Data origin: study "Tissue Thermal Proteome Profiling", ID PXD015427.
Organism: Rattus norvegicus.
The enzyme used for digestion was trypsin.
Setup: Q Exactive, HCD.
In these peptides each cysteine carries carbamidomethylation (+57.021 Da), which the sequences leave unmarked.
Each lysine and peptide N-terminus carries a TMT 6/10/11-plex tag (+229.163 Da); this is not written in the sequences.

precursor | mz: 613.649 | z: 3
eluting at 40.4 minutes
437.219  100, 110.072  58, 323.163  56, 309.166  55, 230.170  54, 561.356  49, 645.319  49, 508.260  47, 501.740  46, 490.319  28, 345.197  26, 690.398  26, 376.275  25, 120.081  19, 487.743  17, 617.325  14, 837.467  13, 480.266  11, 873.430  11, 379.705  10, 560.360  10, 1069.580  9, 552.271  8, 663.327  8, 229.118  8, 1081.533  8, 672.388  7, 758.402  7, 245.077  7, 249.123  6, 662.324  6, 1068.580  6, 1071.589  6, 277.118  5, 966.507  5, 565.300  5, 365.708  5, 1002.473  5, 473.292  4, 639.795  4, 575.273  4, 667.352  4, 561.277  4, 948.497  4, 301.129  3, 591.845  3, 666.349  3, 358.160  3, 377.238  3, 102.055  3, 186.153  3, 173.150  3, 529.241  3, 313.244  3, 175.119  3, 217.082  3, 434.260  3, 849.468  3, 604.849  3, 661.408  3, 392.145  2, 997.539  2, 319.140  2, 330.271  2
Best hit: DYHLDEFEANK
Confidence in the match: very high
Chemical formula: C77[13C]8H125N17[15N]2O26; Theoretical neutral mass: 1837.9252 Da; Matched intensity: 81%; Bonds covered: 10 of 10; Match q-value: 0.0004; Source protein: Myoferlin (Myof, A0ABK0LPZ8); Observed mass: 1837.925 Da
Marked peaks: 102.055 (immonium E), 110.072 (immonium H), 120.081 (immonium F), 217.082 (internal DE-CO), 229.118 (internal LD), 230.170 (tag ion), 245.077 (internal DE), 249.123 (internal EF-CO), 277.118 (internal EF), 301.129 (internal YH), 323.163 (b3^2+), 345.197 (b1), 358.160 (internal LDE), 376.275 (y1), 379.705 (b4^2+), 392.145 (internal DEF), 437.219 (b5^2+), 473.292 (y2-NH3), 480.266 (a2), 490.319 (y2), 501.740 (b6^2+), 508.260 (b2), 529.241 (internal YHLD), 561.356 (y3), 575.273 (b7^2+), 617.325 (a3), 639.795 (b8^2+), 645.319 (b3), 666.349 (y9^2+), 672.388 (y4-H2O), 690.398 (y4), 758.402 (b4), 837.467 (y5), 873.430 (b5), 948.497 (y6-H2O), 966.507 (y6), 1002.473 (b6), 1081.533 (y7)
Probably co-isolated: FGMTPSK (2+), giving 434.260 (b2), 560.360 (y3), 565.300 (b3), 661.408 (y4), 849.468 (y6)